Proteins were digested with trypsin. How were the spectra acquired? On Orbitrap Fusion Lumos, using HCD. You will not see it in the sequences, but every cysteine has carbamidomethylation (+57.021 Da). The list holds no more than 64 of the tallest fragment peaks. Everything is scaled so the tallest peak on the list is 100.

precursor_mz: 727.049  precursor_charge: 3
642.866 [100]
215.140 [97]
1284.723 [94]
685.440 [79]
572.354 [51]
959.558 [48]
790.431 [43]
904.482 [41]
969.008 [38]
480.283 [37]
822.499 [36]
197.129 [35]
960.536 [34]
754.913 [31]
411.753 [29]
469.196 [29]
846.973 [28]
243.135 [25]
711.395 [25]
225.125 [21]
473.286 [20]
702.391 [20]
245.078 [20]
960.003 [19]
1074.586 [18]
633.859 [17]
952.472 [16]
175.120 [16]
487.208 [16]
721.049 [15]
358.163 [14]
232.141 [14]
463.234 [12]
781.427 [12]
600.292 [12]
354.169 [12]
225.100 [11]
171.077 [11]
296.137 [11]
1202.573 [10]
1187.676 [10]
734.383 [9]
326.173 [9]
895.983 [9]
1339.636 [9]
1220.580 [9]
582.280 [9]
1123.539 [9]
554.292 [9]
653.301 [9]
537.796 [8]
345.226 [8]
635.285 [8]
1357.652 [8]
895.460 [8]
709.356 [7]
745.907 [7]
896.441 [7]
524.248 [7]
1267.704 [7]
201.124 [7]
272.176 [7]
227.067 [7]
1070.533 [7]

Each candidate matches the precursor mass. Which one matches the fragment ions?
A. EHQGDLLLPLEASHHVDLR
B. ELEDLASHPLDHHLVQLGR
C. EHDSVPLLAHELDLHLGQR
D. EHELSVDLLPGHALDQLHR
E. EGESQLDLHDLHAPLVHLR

Final answer: B, ELEDLASHPLDHHLVQLGR.

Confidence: high, 99%
Peak annotations: 175.120: y1 | 232.141: y2 | 345.226: y3 | 473.286: y4 | 572.354: y5 | 685.440: y6 | 822.499: y7 | 411.753: y7^2+ | 959.558: y8 | 480.283: y8^2+ | 1074.586: y9 | 537.796: y9^2+ | 1187.676: y10 | 1284.723: y11 | 642.866: y11^2+ | 711.395: y12^2+ | 754.913: y13^2+ | 790.431: y14^2+ | 846.973: y15^2+ | 904.482: y16^2+ | 969.008: y17^2+ | 243.135: b2 | 487.208: b4 | 600.292: b5 | 1220.580: b11 | 1357.652: b12 | 1267.704: y11-17 | 633.859: y11-18^2+ | 702.391: y12-18^2+ | 745.907: y13-18^2+ | 781.427: y14-18^2+ | 960.003: y17-18^2+ | 225.125: b2-18 | 354.169: b3-18 | 469.196: b4-18 | 582.280: b5-18 | 1202.573: b11-18 | 1339.636: b12-18 | 215.140: a2 | 721.049: parent-18^3+ | 225.100: int SH | 227.067: int ED-18 | 245.078: int ED | 296.137: int ASH | 326.173: int PLD | 358.163: int LED | 463.234: int HPLD